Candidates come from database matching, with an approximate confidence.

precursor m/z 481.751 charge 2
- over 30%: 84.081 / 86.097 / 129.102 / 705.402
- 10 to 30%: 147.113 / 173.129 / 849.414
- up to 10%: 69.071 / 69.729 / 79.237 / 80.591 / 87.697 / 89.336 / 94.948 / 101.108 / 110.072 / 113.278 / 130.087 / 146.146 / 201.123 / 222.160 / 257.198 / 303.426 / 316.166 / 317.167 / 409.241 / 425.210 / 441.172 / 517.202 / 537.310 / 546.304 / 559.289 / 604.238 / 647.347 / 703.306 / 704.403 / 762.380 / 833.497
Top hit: ISDTHYVK - 0.99
Formula: C43H67N11O14 | Theoretical neutral mass: 961.4869 Da | Measured neutral mass: 961.487 Da | Residues whose order the peaks leave open: Y6-V7
Ion assignments:
immonium K-NH3 84.081
immonium L/I 86.097
immonium K 101.108
immonium H 110.072
y1-H2O 129.102
y1-NH3 130.087
y1 147.113
a2 173.129
b2 201.123
y3 409.241
y7 2+ 425.210
int SDTH 441.172
int DTHY 517.202
y4 546.304
y5 647.347
y6 762.380
y7 849.414

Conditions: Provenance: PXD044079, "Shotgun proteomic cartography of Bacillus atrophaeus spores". Sample from Bacillus atrophaeus ATCC 9372. Experimental condition: strain: ATCC 9372; material: spores; extract: SDS-PAGE single band, trypsin digest. Digestion of the proteins employed trypsin. Instrument = Q Exactive HF.